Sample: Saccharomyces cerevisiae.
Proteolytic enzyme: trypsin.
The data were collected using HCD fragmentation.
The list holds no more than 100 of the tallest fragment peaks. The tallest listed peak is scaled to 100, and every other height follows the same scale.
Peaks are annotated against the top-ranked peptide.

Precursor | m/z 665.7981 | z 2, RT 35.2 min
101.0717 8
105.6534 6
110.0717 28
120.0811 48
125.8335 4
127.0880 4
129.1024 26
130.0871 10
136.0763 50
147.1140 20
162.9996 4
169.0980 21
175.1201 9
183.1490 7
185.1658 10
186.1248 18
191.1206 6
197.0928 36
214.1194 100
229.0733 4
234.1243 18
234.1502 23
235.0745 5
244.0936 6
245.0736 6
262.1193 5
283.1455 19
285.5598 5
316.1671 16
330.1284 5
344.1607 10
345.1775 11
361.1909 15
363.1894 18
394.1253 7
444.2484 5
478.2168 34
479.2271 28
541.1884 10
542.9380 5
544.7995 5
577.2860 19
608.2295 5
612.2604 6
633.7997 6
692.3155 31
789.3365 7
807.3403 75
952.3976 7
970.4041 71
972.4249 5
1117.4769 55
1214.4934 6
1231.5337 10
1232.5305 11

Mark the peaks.
147.1140 [y1 +K]; 234.1502 [y2 +S]; 363.1894 [y3 +E]; 478.2168 [y4 +D]; 577.2860 [y5 +V]; 692.3155 [y6 +D]; 807.3403 [y7 +D]; 970.4041 [y8 +Y]; 1117.4769 [y9 +F]; 1231.5337 [y10 +N]; 214.1194 [b2 +VN]; 361.1909 [b3 +F]; 129.1024 [y1-H2O]; 130.0871 [y1-NH3]; 345.1775 [y3-H2O]; 789.3365 [y7-H2O]; 952.3976 [y8-H2O]; 1214.4934 [y10-NH3]; 197.0928 [b2-NH3]; 344.1607 [b3-NH3]; 186.1248 [a2]; 234.1243 [NF-CO internal]; 262.1193 [NF internal]; 394.1253 [YDD internal]; 120.0811 [F immonium]; 136.0763 [Y immonium]; 1232.5305 [y10 iso1]

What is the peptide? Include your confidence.
VNFYDDVDESK - secure